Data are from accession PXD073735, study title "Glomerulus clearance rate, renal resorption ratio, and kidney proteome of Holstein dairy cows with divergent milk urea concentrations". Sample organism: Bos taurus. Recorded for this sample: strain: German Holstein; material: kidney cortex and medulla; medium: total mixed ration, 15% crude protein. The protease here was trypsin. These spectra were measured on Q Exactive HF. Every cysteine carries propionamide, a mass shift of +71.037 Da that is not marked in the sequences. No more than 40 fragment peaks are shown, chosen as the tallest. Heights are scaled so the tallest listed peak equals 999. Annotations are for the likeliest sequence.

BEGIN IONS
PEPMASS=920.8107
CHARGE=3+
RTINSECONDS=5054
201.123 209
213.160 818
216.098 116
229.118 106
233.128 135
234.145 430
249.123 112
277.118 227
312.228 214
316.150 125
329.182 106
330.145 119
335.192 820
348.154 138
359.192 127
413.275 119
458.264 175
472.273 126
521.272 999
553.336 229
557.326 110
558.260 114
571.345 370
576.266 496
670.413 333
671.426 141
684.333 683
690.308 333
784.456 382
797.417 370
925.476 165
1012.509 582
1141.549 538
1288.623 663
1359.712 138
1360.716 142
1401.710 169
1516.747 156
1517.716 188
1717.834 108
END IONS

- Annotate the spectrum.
  201.123 (internal-VT); 213.160 (b2); 216.098 (internal-SQ); 229.118 (internal-LD); 234.145 (y2); 249.123 (internal-FE-CO); 277.118 (internal-FE); 312.228 (b3); 316.150 (internal-SLD); 329.182 (internal-SQL); 330.145 (internal-PYS-H2O); 335.192 (y3); 348.154 (internal-PYS); 359.192 (internal-VTSA); 413.275 (b4); 521.272 (y4); 553.336 (b6-H2O); 571.345 (b6); 576.266 (internal-PYSLD); 670.413 (b7); 684.333 (y5); 784.456 (b8); 797.417 (y6); 925.476 (y7); 1012.509 (y8); 1141.549 (y9); 1288.623 (y10); 1359.712 (b13); 1360.716 (b13 isotope); 1401.710 (y11)

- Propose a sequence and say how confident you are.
  IVVTSAVNPYSLDIFESQLYWTSK
Match probability: 99%

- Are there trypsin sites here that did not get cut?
  Count: 0.